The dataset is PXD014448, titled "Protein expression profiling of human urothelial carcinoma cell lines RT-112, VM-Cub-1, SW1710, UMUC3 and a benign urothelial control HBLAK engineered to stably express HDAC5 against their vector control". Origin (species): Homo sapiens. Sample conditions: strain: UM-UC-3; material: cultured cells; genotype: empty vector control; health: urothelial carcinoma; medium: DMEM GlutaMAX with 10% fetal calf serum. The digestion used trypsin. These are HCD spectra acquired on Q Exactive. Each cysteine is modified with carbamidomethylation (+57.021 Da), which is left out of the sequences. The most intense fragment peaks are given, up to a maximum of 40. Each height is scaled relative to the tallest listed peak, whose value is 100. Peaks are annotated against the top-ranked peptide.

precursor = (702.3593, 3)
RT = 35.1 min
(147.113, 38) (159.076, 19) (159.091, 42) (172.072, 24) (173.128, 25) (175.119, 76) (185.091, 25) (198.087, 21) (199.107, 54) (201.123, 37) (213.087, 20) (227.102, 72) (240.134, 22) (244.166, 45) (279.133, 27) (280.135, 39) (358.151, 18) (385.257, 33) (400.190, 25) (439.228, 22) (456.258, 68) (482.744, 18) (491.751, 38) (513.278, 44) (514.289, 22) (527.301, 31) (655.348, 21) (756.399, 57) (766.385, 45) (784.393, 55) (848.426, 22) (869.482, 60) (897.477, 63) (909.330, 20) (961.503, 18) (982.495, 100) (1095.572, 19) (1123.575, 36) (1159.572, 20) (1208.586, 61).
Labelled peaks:
ion	m/z
SL-28 internal	173.128
PS internal	185.091
PE-28 internal	199.107
SL internal	201.123
PE internal	227.102
b3	400.190
y4-17	439.228
y4	456.258
y9-18^2+	482.744
y9^2+	491.751
b4	513.278
y6	655.348
y7	756.399
b7-18	766.385
b7	784.393
a8	869.482
b8	897.477
y9	982.495
a10	1095.572
b10	1123.575
y11	1208.586
ID: RQDLPSSLPEPETQAPPRS
Confidence: 0.99
Calculated monoisotopic mass: 2104.0549 Da; Precursor mass error: +0.6 ppm; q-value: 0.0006; From protein: Protein phosphatase 1F (PPM1F, P49593); Position in protein: 436-454; Organism: Homo sapiens; Observed mass: 2104.056 Da